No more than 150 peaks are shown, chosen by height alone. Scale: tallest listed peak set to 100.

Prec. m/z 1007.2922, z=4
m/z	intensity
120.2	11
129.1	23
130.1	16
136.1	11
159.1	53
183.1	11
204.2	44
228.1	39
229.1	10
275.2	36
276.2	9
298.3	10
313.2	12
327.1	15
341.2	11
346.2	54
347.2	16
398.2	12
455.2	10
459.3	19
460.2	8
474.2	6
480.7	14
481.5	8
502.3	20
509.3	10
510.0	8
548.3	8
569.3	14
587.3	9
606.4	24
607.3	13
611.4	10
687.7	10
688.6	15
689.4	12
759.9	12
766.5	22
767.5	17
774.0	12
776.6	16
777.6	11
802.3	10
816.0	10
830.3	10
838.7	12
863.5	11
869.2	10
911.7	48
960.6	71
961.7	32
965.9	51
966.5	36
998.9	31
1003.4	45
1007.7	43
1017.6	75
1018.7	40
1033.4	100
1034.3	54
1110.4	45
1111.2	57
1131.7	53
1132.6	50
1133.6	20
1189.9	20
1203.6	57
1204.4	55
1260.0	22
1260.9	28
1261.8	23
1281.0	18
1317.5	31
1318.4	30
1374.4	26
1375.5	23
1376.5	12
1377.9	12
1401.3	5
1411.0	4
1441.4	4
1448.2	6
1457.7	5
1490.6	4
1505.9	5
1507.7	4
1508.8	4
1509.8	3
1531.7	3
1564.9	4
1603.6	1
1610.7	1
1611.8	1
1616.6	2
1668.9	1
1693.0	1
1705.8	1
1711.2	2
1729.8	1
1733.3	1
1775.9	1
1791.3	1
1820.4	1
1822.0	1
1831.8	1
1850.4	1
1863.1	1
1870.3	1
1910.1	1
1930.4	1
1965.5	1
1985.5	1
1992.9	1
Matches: {"LNVAIVRPSIVGASWKEPFPGWIDNFNGPSGLFIAAGK via the M+1 peak": 0.75, "LNVAIVRPSIVGASWKEPFPGWIDNFN(+0.98)GPSGLFIAAGK": 0.05, "anything else": 0.20}
Protein match: Fatty acyl-CoA reductase 1 (Far1, Q922J9); Position in protein: 222-259; Species: Mus musculus; Neutral mass: 4025.140 Da (M+1 peak)
Assigned peaks for the leading candidate: 120.2 is F immonium, 129.1 is y1-H2O+, 159.1 is W immonium, 204.2 is y2+, 228.1 is b2+, 275.2 is y3+, 327.1 is b3+, 346.2 is y4+, 398.2 is b4+, 459.3 is y5+, 509.3 is y11++, 606.4 is y6+, 607.3 is y6+ M+1, 766.5 is b7+, 776.6 is y8+, 863.5 is y9+, 960.6 is y10+, 961.7 is y10+ M+1, 965.9 is b26+++, 1017.6 is y11+, 1018.7 is y11+ M+1, 1033.4 is b19++, 1110.4 is b21++, 1131.7 is y12+, 1189.9 is b33+++, 1203.6 is b22++, 1260.0 is b23++, 1317.5 is b24++, 1374.4 is b25++, 1377.9 is b14+, 1448.2 is b26++, 1507.7 is y15+, 1508.8 is y15+ M+1

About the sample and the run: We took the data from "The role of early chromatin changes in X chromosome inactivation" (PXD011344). Sample: Mus musculus. Sample conditions: strain: TX1072 female embryonic stem cell line or derived clone; material: embryonic stem cell nuclear extract; extract: anti-FLAG immunoprecipitation, on-bead digest. The peptides come from proteins digested with trypsin. Data were collected with HCD fragmentation on Orbitrap Fusion. Fragment masses are of low resolution, good to about 0.5 m/z.